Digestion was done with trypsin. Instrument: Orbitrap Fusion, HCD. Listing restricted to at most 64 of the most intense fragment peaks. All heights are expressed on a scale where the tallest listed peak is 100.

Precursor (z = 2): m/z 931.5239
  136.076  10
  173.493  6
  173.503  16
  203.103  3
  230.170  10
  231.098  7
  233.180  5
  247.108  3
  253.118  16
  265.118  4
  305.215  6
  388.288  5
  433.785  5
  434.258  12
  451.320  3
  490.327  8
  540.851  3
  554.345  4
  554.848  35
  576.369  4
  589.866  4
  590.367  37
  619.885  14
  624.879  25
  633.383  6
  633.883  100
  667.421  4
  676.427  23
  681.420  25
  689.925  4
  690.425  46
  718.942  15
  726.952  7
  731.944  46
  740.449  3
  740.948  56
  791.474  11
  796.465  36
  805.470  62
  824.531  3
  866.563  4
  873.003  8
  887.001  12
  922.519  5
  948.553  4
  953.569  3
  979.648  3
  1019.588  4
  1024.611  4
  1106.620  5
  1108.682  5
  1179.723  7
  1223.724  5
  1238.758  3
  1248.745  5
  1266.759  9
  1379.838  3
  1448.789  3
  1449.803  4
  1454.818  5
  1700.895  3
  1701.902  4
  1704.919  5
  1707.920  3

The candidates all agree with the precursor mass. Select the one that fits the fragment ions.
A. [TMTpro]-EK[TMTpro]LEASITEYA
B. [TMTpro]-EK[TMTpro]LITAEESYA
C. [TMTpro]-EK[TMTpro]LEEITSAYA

Which one? A, [TMTpro]-EK[TMTpro]LEASITEYA.

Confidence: 0.99
Interpreted peaks: 136.076 -> immonium Y | 203.103 -> TE-CO internal | 231.098 -> TE internal | 253.118 -> y2 | 305.215 -> cleaved tag | 434.258 -> b1 | 590.367 -> b5^2+ | 624.879 -> b6-H2O^2+ | 633.883 -> b6^2+ | 681.420 -> b7-H2O^2+ | 690.425 -> b7^2+ | 731.944 -> b8-H2O^2+ | 740.948 -> b8^2+ | 796.465 -> b9-H2O^2+ | 805.470 -> b9^2+ | 866.563 -> b2 | 887.001 -> b10^2+ | 922.519 -> parent-H2O^2+ | 979.648 -> b3 | 1108.682 -> b4 | 1179.723 -> b5 | 1238.758 -> a6 | 1248.745 -> b6-H2O | 1266.759 -> b6 | 1379.838 -> b7